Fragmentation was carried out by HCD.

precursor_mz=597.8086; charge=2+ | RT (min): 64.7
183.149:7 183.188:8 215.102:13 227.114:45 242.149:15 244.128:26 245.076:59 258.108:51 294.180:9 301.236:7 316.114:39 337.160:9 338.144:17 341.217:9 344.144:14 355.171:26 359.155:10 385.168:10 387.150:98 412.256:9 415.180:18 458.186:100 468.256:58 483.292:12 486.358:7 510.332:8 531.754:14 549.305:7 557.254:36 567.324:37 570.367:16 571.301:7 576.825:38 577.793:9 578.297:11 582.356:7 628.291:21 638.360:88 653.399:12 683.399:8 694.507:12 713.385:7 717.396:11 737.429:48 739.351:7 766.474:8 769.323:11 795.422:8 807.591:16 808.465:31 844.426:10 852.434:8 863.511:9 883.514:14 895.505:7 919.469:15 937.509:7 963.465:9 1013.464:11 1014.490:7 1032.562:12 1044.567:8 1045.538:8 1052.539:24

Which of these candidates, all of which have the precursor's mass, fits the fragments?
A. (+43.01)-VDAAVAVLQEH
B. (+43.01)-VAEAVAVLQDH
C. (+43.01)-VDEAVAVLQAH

(+43.01)-VDEAVAVLQAH, choice C.

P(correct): 99%
Labelled peaks:
- y2, 227.114
- internal LQ, 242.149
- internal DE, 245.076
- b2, 258.108
- internal DEA, 316.114
- y3-H2O, 337.160
- y3-NH3, 338.144
- internal VLQ, 341.217
- y3, 355.171
- a3, 359.155
- b3, 387.150
- internal AVLQ, 412.256
- internal DEAV, 415.180
- b4, 458.186
- y4, 468.256
- b5, 557.254
- y5, 567.324
- b6, 628.291
- y6, 638.360
- y7, 737.429
- y8, 808.465
- y9, 937.509
- y10, 1052.539